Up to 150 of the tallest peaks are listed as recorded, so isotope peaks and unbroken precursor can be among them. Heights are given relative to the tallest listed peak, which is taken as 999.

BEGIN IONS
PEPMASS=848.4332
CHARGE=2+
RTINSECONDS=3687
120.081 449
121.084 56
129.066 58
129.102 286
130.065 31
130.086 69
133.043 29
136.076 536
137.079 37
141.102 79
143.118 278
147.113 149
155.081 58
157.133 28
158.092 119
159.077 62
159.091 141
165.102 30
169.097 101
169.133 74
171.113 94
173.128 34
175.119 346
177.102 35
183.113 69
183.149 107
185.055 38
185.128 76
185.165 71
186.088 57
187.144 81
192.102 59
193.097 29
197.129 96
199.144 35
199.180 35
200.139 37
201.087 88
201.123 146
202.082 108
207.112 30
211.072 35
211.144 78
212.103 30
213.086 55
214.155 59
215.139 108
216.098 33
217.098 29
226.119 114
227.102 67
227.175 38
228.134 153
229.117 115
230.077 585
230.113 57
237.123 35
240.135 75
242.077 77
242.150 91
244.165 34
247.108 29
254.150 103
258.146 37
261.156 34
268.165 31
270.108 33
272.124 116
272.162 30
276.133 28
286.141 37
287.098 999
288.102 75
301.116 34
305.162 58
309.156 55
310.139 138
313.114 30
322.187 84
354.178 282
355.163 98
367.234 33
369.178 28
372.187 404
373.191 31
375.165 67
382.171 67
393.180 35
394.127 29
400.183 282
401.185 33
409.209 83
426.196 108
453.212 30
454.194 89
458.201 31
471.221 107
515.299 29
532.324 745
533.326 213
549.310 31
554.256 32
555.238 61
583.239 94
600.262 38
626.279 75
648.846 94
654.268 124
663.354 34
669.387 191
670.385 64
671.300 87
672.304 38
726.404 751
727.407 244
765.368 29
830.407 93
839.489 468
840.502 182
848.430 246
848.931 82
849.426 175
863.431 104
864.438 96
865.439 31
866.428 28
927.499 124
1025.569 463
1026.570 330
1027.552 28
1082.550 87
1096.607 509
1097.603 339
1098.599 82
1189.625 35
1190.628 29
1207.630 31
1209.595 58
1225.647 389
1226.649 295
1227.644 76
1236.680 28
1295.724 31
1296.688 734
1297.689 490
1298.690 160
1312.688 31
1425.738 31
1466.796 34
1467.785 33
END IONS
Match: GD(+57.02)GIAEAWLGHPIFR
Reliability: low
Also possible: (+57.02)-GDGIAEAWLGHPIFR (very low)
Positional isomers that this scan does not fully resolve.
Peak annotations for the first candidate: y1 at 175.119, y2 at 322.187, y4 at 532.324, y5 at 669.387, y6 at 726.404, y7 at 839.489, y8 at 1025.569, y9 at 1096.607, y10 at 1225.647, y11 at 1296.688, y11²⁺ at 648.846, y13 at 1466.796, b2 at 230.077, b3 at 287.098, b4 at 400.183, b5 at 471.221, b6 at 600.262, b7 at 671.300, y1-NH3 at 158.092, y2-NH3 at 305.162, y4-NH3 at 515.299, y10-H2O at 1207.630, b4-H2O at 382.171, b5-H2O at 453.212, a2 at 202.082, a4 at 372.187, precursor²⁺ at 848.430, int(GI-CO) at 143.118, int(IA-CO) at 157.133, int(GI) at 171.113, int(PI-CO) at 183.149, int(IA) at 185.128, int(AE) at 201.087, int(PI) at 211.144, int(GIA) at 242.150, int(AEA) at 272.124, int(AEAW) at 458.201, F immonium at 120.081, W immonium at 159.091, F immonium isotope at 121.084, b3 isotope at 288.102, a4 isotope at 373.191, b4 isotope at 401.185, y4 isotope at 533.326, y5 isotope at 670.385, b7 isotope at 672.304, y6 isotope at 727.407, precursor²⁺ isotope at 848.931, y8 isotope at 1026.570, y9 isotope at 1097.603, y9 2nd isotope at 1098.599, y10 isotope at 1226.649, y10 2nd isotope at 1227.644, y11 isotope at 1297.689, y11 2nd isotope at 1298.690

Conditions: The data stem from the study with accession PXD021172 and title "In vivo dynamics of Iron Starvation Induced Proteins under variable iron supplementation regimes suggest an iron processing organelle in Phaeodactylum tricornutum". Sampled organism(s): Phaeodactylum tricornutum. Experimental condition: material: cells. Proteins were subjected to digestion with trypsin. Data acquired on Q Exactive Plus.